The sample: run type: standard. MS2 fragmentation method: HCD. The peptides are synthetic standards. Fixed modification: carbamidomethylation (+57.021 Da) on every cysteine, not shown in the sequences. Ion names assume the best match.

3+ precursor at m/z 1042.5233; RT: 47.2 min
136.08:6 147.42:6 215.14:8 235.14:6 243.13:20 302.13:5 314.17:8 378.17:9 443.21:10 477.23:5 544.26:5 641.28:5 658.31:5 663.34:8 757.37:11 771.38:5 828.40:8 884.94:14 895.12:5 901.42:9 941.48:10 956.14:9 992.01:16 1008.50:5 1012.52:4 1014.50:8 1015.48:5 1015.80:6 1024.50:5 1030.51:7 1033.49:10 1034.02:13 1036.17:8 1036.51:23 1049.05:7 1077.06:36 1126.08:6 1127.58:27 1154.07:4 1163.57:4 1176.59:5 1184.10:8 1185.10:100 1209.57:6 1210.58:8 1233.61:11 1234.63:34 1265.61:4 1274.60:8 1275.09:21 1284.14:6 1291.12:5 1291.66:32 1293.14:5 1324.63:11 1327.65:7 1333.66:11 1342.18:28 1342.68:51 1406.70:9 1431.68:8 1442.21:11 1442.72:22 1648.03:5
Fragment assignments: [(663.34, "y_11^2+"), (771.38, "y_13^2+"), (828.40, "y_14^2+"), (884.94, "y_15^2+"), (941.48, "y_16^2+"), (992.01, "y_17^2+"), (1077.06, "y_19^2+"), (1127.58, "y_20^2+"), (1185.10, "y_21^2+"), (1234.63, "y_22^2+"), (1291.66, "y_23^2+"), (1342.18, "y_24^2+"), (1406.70, "y_25^2+"), (1442.21, "y_26^2+"), (243.13, "b_2"), (314.17, "b_3"), (443.21, "b_4"), (544.26, "b_5"), (658.31, "b_6"), (757.37, "b_7"), (1176.59, "y_21-17^2+"), (1333.66, "y_24-17^2+"), (641.28, "b_6-17"), (215.14, "a_2"), (1036.51, "precursor-18^3+"), (302.13, "internal AET"), (136.08, "Y immonium"), (1342.68, "y_24^2+ iso1"), (1442.72, "y_26^2+ iso1")]
Hits: {"LEAETNVDTGLTIINSEPRQTYFGGFPR": "99%"}
PTMs: none | Calculated mass: 3124.5465 Da | Precursor error: +0.5 ppm